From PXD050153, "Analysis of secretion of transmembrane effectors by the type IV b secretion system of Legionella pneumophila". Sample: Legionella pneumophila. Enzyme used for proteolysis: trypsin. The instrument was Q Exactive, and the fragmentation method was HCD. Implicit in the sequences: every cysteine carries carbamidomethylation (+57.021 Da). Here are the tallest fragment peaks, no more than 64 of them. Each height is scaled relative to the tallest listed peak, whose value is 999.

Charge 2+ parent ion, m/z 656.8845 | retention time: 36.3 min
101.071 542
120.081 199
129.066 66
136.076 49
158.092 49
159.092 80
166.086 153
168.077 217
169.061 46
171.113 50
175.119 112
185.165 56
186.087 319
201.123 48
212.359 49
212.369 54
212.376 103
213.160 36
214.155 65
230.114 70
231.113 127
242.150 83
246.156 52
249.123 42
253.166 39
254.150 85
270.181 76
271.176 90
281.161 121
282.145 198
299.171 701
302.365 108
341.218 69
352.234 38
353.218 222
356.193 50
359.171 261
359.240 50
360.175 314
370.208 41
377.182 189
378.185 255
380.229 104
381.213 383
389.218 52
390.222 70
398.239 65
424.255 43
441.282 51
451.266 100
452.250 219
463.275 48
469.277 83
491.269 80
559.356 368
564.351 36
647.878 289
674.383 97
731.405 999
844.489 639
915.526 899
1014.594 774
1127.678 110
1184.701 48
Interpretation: QGIVAIGDSIIAR, 99%
PTMs: none; Mass error: +2.6 ppm; Matched intensity: 73%; Bonds covered: 11 of 12; Measured neutral mass: 1311.754 Da; Residues the ladder does not order: S9-I10
Peak assignments:
731.405  y7
915.526  y9
1014.594  y10
299.171  b3
844.489  y8
101.071  a1
381.213  b4-NH3
559.356  y5
186.087  b2
647.878  precursor-H2O++
452.250  b5-NH3
168.077  b2-H2O
282.145  b3-NH3
281.161  b3-H2O
175.119  y1
1127.678  y11
380.229  b4-H2O
451.266  b5-H2O
674.383  y6
271.176  a3
242.150  internal AIG
469.277  b5
270.181  internal GIV
341.218  internal GIVA
398.239  b4
185.165  internal IV-CO
246.156  y2
441.282  a5
359.240  y3
171.113  internal GI
158.092  a2
1184.701  y12
201.123  internal SI
169.061  b2-NH3
213.160  internal IV